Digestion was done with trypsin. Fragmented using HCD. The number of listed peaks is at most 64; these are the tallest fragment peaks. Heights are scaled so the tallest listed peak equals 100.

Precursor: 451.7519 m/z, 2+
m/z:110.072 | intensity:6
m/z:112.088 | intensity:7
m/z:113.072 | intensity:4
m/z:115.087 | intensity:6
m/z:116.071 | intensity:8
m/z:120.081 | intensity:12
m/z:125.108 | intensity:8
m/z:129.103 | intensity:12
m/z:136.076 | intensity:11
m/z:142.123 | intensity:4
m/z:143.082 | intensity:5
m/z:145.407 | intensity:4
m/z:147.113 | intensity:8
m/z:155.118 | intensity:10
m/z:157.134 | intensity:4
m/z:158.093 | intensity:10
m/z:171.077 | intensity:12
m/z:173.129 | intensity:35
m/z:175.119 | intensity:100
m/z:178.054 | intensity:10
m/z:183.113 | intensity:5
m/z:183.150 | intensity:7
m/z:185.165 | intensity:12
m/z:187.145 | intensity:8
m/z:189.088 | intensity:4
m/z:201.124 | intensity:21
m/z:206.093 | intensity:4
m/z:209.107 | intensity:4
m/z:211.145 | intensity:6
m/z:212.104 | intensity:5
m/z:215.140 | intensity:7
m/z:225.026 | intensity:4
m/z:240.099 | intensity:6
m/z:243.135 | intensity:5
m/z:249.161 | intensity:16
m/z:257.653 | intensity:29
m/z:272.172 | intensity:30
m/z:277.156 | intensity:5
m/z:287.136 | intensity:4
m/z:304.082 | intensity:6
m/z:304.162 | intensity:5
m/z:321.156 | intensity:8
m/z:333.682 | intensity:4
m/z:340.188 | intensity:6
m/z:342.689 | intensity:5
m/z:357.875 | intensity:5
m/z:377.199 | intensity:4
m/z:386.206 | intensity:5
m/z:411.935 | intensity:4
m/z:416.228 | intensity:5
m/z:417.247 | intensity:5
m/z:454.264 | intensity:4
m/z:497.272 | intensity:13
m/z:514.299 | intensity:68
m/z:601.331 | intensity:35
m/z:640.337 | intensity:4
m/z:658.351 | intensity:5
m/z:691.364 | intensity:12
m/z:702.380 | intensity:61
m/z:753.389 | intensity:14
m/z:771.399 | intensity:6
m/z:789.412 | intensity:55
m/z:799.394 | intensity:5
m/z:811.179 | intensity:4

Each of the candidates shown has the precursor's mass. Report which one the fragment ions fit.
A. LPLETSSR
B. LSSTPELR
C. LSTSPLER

Answer: C

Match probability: 0.99
Labelled peaks:
| m/z | ion |
|---|---|
| 112.09 | imm(R-17) |
| 158.09 | y1-17 |
| 171.08 | int ST-18 |
| 173.13 | a2 |
| 175.12 | y1 |
| 183.11 | b2-18 |
| 183.15 | int PL-28 |
| 189.09 | int ST |
| 201.12 | b2 |
| 211.15 | int PL |
| 215.14 | int LE-28 |
| 243.14 | int LE |
| 257.65 | y4^2 |
| 287.14 | y2-17 |
| 304.16 | y2 |
| 340.19 | int PLE |
| 342.69 | y6-18^2 |
| 386.21 | y7-18^2 |
| 417.25 | y3 |
| 497.27 | y4-17 |
| 514.30 | y4 |
| 601.33 | y5 |
| 702.38 | y6 |
| 771.40 | y7-18 |
| 789.41 | y7 |